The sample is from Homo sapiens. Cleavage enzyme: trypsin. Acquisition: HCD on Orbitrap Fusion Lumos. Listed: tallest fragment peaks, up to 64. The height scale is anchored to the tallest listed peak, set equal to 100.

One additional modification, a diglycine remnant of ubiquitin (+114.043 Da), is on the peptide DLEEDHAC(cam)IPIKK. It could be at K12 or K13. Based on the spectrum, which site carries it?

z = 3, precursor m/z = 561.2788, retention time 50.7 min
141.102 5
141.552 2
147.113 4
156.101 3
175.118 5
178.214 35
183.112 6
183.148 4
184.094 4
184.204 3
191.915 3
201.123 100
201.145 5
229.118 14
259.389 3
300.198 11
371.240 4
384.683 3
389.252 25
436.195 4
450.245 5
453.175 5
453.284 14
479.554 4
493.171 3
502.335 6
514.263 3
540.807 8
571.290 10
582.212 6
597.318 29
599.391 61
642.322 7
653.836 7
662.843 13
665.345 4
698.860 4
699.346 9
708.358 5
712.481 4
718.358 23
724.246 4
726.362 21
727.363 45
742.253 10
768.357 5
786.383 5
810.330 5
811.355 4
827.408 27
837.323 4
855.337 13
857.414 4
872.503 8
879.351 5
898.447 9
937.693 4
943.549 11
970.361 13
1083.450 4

Site = K12; peptide = DLEEDHAC(cam)IPIK(gg)K. K12 fits y1 at 147.113 and b12 2+ at 768.357; the alternative, K13, fails to.

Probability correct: 95%
Explained peaks: 147.113 is y1, 389.252 is y2, 502.335 is y3, 599.391 is y4, 300.198 is y4 2+, 712.481 is y5, 872.503 is y6, 943.549 is y7, 540.807 is y8 2+, 662.843 is y10 2+, 727.363 is y11 2+, 229.118 is b2, 810.330 is b7, 970.361 is b8, 1083.450 is b9, 768.357 is b12 2+, 371.240 is y2-H2O, 653.836 is y10-H2O 2+, 718.358 is y11-H2O 2+, 201.123 is a2, 453.175 is int EDHA, 453.284 is int PIK(gg)